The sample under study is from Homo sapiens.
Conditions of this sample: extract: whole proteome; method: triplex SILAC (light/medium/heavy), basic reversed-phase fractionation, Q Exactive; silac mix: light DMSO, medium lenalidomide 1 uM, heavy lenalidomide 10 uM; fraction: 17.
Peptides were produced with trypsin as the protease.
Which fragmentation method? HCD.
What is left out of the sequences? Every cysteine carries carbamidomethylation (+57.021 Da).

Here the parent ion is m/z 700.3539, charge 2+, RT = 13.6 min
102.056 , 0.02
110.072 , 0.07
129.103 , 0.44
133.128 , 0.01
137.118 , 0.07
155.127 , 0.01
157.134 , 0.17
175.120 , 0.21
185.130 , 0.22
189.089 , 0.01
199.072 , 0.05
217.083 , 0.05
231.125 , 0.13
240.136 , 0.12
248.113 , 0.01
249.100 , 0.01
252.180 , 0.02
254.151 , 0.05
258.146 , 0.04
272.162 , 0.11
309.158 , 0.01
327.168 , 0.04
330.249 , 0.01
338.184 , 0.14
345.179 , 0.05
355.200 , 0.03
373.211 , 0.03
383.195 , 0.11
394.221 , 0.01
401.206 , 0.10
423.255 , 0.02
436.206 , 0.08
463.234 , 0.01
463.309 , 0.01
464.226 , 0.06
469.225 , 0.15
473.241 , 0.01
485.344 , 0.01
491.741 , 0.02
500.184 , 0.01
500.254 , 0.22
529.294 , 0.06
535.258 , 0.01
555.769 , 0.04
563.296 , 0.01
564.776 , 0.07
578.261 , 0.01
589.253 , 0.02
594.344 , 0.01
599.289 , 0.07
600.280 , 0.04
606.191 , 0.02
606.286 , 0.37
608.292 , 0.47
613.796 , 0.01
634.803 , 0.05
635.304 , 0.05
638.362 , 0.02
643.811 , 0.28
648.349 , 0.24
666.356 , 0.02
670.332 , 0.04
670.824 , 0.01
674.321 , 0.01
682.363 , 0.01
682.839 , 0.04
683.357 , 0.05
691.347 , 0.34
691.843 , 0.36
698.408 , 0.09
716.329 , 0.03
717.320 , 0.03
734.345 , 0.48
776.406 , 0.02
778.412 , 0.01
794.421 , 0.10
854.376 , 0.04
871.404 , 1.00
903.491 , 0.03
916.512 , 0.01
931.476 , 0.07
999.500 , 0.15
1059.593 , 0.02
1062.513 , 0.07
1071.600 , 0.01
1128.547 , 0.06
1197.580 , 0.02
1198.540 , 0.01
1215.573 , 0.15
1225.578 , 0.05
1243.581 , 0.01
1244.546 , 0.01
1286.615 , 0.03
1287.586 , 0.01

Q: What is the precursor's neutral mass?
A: 1398.693 Da; that is (m/z − 1.00728) times 2.

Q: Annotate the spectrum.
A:
  102.06 imm(E)
  110.07 imm(H)
  157.13 a2
  175.12 y1
  185.13 b2
  189.09 SE-CO internal
  199.07 SE-H2O internal
  217.08 SE internal
  240.14 EK-H2O internal
  254.15 b3-H2O
  258.15 EK internal
  272.16 b3
  327.17 SEK-H2O internal
  338.18 y2
  345.18 SEK internal
  373.21 a4
  383.20 b4-H2O
  394.22 KHQ internal
  401.21 b4
  436.21 y6++
  469.23 y3
  491.74 y7-NH3++
  500.25 y7++
  555.77 y8-H2O++
  564.78 y8++
  589.25 y4-NH3
  599.29 y9-H2O++
  606.29 y4
  608.29 y9++
  634.80 y10-H2O++
  635.30 y10-NH3++
  638.36 a6
  643.81 y10++
  648.35 b6-H2O
  666.36 b6
  691.35 precursor-H2O++
  691.84 precursor-NH3++
  717.32 y5-NH3
  734.35 y5
  776.41 b7-H2O
  794.42 b7
  854.38 y6-NH3
  871.40 y6
  903.49 a8
  931.48 b8
  999.50 y7
  1062.51 b9
  1128.55 y8
  1198.54 y9-NH3
  1215.57 y9
  1225.58 b10
  1286.62 y10

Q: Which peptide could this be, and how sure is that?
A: LASEKHQHMYR
Conf.: confident

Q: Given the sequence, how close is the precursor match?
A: The calculated m/z is 700.3486, so the error is +7.6 ppm.

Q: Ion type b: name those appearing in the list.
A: b2, b3, b4, b6, b7, b8, b9 and b10.